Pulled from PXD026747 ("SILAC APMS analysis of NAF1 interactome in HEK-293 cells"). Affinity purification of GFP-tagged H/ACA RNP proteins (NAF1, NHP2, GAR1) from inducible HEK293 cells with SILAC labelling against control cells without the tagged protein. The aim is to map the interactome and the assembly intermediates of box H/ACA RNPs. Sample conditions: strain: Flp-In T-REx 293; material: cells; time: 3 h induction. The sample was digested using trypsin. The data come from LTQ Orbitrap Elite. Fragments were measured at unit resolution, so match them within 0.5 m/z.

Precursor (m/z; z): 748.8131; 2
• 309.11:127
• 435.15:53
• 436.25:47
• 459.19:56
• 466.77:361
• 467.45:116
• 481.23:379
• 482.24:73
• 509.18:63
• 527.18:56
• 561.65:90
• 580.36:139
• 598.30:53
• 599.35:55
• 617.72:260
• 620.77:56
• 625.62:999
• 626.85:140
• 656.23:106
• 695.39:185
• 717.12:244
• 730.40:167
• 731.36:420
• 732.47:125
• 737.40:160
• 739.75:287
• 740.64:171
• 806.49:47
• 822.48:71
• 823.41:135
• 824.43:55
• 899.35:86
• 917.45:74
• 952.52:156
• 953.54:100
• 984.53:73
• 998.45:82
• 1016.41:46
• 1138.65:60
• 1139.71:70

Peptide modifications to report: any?
Yes. What should be reported: a heavy SILAC label on R15.

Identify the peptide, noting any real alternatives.
#1 EGGDGEEQDVGDAGR[Label:13C(6)] - high

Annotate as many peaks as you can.
y3 = 309.11, y5 = 481.23, y6 = 580.36, y7 = 695.39, y8 = 823.41, y9 = 952.52, y11 = 1138.65, b9 = 917.45, b10 = 1016.41, y8-NH3 = 806.49, b6-H2O = 527.18, b7-H2O = 656.23, b9-H2O = 899.35, b10-H2O = 998.45, precursor-H2O 2+ = 739.75, y5 M+1 = 482.24, y8 M+1 = 824.43, y9 M+1 = 953.54

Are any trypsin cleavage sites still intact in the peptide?
No site was missed.